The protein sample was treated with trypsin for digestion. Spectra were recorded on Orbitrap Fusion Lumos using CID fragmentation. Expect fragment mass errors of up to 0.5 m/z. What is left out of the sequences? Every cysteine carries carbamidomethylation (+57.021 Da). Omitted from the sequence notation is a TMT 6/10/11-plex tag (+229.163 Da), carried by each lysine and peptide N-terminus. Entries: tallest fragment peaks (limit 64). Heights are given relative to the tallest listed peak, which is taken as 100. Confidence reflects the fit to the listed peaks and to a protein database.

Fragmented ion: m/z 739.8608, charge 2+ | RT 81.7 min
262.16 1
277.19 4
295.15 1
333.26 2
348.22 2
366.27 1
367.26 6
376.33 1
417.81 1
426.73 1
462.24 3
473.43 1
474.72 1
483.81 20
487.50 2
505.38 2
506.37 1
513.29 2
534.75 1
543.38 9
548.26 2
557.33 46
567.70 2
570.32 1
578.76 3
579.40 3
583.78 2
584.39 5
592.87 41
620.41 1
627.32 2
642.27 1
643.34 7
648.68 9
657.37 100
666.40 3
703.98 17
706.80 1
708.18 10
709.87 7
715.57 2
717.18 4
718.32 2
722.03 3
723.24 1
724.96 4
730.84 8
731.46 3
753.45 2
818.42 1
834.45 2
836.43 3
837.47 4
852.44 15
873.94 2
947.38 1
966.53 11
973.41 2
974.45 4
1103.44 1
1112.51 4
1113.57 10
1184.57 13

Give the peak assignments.
y(2) +EF at 295.15; y(4) +FA at 513.29; y(5) +N at 627.32; y(10) at 1112.51; b(1) +H at 367.26; b(3) +PD at 579.40; b(4) +S at 666.40; b(6) +SV at 852.44; b(7) +N at 966.53; b(7)++ at 483.81; b(8) +F at 1113.57; b(8)++ at 557.33; b(9) +A at 1184.57; b(9)++ at 592.87; b(10)++ +E at 657.37; y(2)-H2O at 277.19; prec-H2O++ at 730.84

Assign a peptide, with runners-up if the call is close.
HPDSSVNFAEF
Reliability: confident
Alternative assignments: none close

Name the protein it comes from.
High mobility group protein B2 (HMGB2, P26583), residues 31 to 41.

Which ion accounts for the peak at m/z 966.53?
m/z 966.53 represents b(7), namely the first 7 residues (HPDSSVN), charge 1+.

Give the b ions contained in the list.
b1, b3, b4, b6, b7, b8, b9 and b10.

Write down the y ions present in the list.
y2, y4, y5 and y10.